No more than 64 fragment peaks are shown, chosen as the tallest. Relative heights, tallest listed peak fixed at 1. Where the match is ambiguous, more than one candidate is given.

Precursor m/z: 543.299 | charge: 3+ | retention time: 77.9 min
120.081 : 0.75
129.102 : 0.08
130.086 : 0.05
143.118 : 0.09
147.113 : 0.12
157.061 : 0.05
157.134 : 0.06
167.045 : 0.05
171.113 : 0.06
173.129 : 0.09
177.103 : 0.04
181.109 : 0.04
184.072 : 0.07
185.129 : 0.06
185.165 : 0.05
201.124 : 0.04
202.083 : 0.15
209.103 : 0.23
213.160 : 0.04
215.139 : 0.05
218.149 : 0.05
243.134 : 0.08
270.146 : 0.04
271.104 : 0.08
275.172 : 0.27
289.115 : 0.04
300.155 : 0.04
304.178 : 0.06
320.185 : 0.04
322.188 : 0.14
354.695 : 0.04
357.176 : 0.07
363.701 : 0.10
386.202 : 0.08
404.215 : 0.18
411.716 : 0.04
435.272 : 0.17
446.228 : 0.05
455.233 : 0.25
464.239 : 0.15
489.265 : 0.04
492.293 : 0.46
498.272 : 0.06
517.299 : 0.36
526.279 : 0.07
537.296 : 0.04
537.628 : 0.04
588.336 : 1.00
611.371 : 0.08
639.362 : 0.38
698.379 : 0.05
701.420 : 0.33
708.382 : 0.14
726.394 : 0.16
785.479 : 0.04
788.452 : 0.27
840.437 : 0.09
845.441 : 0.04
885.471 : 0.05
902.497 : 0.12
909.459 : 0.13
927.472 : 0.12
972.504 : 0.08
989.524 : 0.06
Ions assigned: 120.081: immonium F, 129.102: y1-H2O, 130.086: y1-NH3, 143.118: internal IG-CO, 147.113: y1, 157.134: internal AL-CO, 171.113: internal IG, 181.109: a2, 184.072: internal SN-H2O, 185.129: internal AL, 201.124: y2-NH3, 202.083: internal SN, 209.103: b2, 215.139: internal LE-CO, 218.149: y2, 243.134: internal LE, 271.104: internal SNS-H2O, 275.172: y3, 289.115: internal SNS, 300.155: internal LEG, 304.178: b3-H2O, 320.185: b6^2, 322.188: b3, 354.695: b7-H2O^2, 363.701: b7^2, 386.202: y4-H2O, 404.215: y4, 411.716: b8-H2O^2, 435.272: b4, 455.233: b9-H2O^2, 464.239: b9^2, 492.293: b5, 517.299: y5, 537.296: precursor-H2O^3, 537.628: precursor-NH3^3, 588.336: y6, 611.371: a6, 639.362: b6, 701.420: y7, 708.382: b7-H2O, 726.394: b7, 788.452: y8, 840.437: b8, 885.471: y9-NH3, 902.497: y9, 909.459: b9-H2O, 927.472: b9, 972.504: y10-NH3, 989.524: y10
Call: HALIGFSNSLALEGAK - 99%
Mods: none | Molecular formula: C73H118N20O22 | Calculated mass: 1626.8730 Da | Matched intensity: 91% | Backbone bonds with an ion: 14 of 15 | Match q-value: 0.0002 | Protein: Dhs-28 (WBGene00109947, A0A2A6CUM4) | Protein positions: 167-182 | Organism: Pristionchus pacificus | Neutral mass: 1626.875 Da | Order not fixed by the main ion series: H1-A2

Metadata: Species listed for the study: Caenorhabditis briggsae and Pristionchus pacificus. Experimental condition: material: whole animals (gravid adults); genotype: wild type; treatment: IgG control (rabbit IgG); time: adult; extract: immunoprecipitation. The enzyme used for digestion was trypsin. Fragmentation by HCD; spectra measured on Q Exactive Plus.